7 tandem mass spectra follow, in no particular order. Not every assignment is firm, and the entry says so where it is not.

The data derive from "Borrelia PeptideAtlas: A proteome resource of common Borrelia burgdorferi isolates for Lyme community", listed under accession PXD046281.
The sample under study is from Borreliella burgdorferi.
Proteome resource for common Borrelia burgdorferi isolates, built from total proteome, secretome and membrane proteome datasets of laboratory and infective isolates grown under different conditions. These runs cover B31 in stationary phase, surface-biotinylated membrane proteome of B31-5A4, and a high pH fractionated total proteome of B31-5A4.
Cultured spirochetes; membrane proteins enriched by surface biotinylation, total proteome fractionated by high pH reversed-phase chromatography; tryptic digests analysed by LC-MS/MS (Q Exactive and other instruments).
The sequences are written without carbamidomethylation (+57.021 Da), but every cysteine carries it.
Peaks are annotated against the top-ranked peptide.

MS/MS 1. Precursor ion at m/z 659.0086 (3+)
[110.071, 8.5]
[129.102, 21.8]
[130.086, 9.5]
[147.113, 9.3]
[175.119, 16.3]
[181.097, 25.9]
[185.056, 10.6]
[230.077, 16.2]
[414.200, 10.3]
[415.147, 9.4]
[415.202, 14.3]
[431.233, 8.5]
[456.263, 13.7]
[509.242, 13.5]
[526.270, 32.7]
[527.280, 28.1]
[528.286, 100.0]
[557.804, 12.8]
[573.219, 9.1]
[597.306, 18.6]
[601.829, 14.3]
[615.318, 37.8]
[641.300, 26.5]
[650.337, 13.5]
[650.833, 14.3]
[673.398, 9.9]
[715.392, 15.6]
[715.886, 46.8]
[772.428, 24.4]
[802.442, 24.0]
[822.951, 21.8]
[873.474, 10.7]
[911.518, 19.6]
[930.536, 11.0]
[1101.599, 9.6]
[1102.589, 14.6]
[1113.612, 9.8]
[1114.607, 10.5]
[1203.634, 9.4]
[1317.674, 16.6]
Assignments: {"175.12": "y1+", "230.08": "b2+", "415.15": "b4-NH3+", "601.83": "y10++", "650.34": "y11-H2O++", "650.83": "y11-NH3++", "673.40": "y5+", "715.89": "y12++", "772.43": "y13++", "802.44": "y6+", "822.95": "y14++", "873.47": "y15++", "930.54": "y7+", "1101.60": "y9+", "1317.67": "y11+"}
Best candidate: DNTTIIN[Deamidated]TGNKEQIKER
Probability correct: 60%
Next best: DNTTIINTGN[Deamidated]KEQIKER (40%)
Neutral mass: 1974.004 Da

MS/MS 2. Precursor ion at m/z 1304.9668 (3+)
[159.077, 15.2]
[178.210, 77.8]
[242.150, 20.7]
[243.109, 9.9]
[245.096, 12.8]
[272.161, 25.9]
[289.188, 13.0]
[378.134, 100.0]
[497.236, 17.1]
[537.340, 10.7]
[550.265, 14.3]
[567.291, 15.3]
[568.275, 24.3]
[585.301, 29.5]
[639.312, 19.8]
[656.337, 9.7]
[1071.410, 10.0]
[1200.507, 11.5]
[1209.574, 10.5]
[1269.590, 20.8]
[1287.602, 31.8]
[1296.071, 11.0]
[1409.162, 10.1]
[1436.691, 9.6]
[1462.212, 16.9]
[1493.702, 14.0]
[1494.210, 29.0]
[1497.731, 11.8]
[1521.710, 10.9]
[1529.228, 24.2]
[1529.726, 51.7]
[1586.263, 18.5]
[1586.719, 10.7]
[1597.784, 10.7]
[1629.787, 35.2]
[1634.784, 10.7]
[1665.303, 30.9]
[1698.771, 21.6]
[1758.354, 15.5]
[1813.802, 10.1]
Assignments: none made
Best candidate: no peptide assigned
Neutral mass: 3911.879 Da

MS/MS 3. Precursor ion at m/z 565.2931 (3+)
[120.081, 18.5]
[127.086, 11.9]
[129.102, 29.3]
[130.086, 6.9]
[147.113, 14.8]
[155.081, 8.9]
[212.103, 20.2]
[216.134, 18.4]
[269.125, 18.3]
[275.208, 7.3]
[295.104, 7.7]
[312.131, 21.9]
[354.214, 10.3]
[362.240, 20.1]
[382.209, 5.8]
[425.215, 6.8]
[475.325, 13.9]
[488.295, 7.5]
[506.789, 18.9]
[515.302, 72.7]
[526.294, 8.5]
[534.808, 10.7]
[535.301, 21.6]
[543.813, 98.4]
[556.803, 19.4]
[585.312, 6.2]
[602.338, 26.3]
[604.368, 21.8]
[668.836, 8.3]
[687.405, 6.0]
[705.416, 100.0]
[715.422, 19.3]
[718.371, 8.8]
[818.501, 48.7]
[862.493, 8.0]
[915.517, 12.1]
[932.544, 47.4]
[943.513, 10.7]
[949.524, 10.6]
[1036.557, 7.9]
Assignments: {"120.08": "immonium F", "129.10": "y1-H2O+", "130.09": "y1-NH3+", "147.11": "y1+", "488.30": "y4+", "585.31": "y5-NH3+", "602.34": "y5+", "668.84": "y12++", "715.42": "y6+", "718.37": "y13++", "862.49": "y7+", "949.52": "y8+", "1036.56": "y9+"}
Best candidate: [Acetyl]-SKVDNASSFLNNARK picked at isotope +1
Probability correct: 99%
Neutral mass: 1692.857 Da (M+1 peak)

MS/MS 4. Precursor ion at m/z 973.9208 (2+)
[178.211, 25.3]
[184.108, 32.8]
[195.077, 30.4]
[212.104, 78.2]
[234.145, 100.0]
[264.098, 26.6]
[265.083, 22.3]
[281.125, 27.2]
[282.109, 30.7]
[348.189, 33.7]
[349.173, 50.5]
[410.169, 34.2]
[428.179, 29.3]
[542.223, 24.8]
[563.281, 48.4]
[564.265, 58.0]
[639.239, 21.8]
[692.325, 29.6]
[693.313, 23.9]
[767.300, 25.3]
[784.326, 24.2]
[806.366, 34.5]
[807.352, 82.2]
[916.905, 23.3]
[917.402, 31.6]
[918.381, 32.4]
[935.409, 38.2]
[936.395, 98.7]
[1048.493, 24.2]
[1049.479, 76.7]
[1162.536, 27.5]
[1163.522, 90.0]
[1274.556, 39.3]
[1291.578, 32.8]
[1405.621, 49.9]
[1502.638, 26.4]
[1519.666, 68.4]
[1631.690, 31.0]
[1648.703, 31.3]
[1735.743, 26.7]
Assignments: {"184.11": "a2+", "195.08": "b2-NH3+", "212.10": "b2+", "234.15": "y2+", "281.13": "b3-H2O+", "282.11": "b3-NH3+", "349.17": "y3+", "410.17": "b4-H2O+", "428.18": "b4+", "542.22": "b5+", "564.27": "y5+", "639.24": "b6-NH3+", "693.31": "y6+", "767.30": "b7-NH3+", "784.33": "b7+", "807.35": "y7+", "916.91": "y16++", "917.40": "y16++ iso1", "918.38": "y8-H2O+", "936.40": "y8+", "1049.48": "y9+", "1163.52": "y10+", "1274.56": "y11-NH3+", "1291.58": "y11+", "1405.62": "y12+", "1502.64": "y13-NH3+", "1519.67": "y13+", "1631.69": "y14-NH3+", "1648.70": "y14+", "1735.74": "y15+"}
Best candidate: NPSENNQNLENESQN[Deamidated]SK
Probability correct: 35%
Next best: NPSENNQNLEN[Deamidated]ESQNSK (30%); NPSENNQN[Deamidated]LENESQNSK (25%)
Neutral mass: 1945.827 Da

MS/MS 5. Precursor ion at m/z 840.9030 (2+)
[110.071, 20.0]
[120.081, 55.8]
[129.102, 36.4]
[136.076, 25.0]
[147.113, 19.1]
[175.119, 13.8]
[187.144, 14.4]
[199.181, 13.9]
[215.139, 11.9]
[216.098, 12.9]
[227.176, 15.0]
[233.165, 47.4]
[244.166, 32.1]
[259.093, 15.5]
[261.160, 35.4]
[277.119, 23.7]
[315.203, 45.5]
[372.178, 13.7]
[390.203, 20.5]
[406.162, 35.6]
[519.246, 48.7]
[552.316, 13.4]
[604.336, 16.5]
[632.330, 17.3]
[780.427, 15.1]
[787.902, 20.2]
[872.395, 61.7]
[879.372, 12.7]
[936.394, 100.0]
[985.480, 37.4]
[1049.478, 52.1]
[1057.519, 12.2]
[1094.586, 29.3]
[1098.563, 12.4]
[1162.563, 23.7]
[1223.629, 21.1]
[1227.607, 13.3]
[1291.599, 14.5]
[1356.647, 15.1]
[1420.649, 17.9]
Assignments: {"120.08": "immonium F", "129.10": "y1-H2O+", "147.11": "y1+", "199.18": "LI-CO internal", "227.18": "LI internal", "233.17": "a2+", "244.17": "y2+", "259.09": "EE internal", "261.16": "b2+", "277.12": "FE internal", "372.18": "EEL internal", "390.20": "b3+", "406.16": "FEE internal", "519.25": "b4+", "604.34": "a5+", "632.33": "b5+", "872.40": "y8-CH4SO+", "879.37": "y7+", "936.39": "y8+", "985.48": "y9-CH4SO+", "1049.48": "y9+", "1098.56": "y10-CH4SO+", "1162.56": "y10+", "1227.61": "y11-CH4SO+", "1291.60": "y11+", "1356.65": "y12-CH4SO+", "1420.65": "y12+"}
Best candidate: IFEELIGNNM[Oxidation]EMPK
Probability correct: 55%
Next best: IFEELIGNNMEM[Oxidation]PK (40%)
Neutral mass: 1679.791 Da

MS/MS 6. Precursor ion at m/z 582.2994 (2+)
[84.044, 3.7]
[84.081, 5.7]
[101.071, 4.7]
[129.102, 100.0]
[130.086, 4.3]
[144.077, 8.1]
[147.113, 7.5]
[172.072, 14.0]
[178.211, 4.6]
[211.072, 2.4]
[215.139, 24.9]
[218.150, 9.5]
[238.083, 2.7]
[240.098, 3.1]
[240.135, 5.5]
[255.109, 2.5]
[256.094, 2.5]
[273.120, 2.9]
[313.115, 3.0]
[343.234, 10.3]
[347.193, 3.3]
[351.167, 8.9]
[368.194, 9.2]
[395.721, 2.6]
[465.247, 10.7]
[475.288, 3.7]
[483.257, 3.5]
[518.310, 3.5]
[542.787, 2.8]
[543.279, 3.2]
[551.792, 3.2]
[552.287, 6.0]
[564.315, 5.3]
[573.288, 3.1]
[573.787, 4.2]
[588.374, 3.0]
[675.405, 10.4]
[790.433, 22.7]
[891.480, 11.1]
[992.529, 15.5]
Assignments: {"84.04": "immonium E-H2O", "84.08": "immonium K-NH3", "101.07": "immonium Q", "129.10": "y1-H2O+", "130.09": "y1-NH3+", "147.11": "y1+", "218.15": "y2+", "347.19": "y3+", "395.72": "y7++", "475.29": "y4+", "573.29": "precursor-NH3++", "573.79": "precursor-NH3++ iso1", "588.37": "y5+", "675.41": "y6+", "790.43": "y7+", "891.48": "y8+", "992.53": "y9+"}
Best candidate: [Acetyl]-QTTN[Deamidated]SLKEAK picked at isotope +1
Probability correct: 80%
Next best: [Acetyl]-Q[Deamidated]TTN[Deamidated]SLKEAK (10%)
Neutral mass: 1162.584 Da (M+1 peak)

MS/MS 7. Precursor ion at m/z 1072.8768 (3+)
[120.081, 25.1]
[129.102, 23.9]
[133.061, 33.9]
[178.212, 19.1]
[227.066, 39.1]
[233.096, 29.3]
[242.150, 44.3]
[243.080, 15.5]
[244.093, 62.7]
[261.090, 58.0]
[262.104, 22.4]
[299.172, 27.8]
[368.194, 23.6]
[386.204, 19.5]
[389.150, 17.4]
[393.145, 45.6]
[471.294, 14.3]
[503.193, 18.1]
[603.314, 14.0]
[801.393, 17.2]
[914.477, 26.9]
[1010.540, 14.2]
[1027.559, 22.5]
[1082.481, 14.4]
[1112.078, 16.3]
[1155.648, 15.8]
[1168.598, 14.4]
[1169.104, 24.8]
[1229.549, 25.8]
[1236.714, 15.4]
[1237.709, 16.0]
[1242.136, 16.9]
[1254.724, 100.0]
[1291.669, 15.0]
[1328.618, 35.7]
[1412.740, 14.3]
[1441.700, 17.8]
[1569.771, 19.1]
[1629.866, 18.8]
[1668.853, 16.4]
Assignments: none made
Best candidate: unassigned
Neutral mass: 3215.609 Da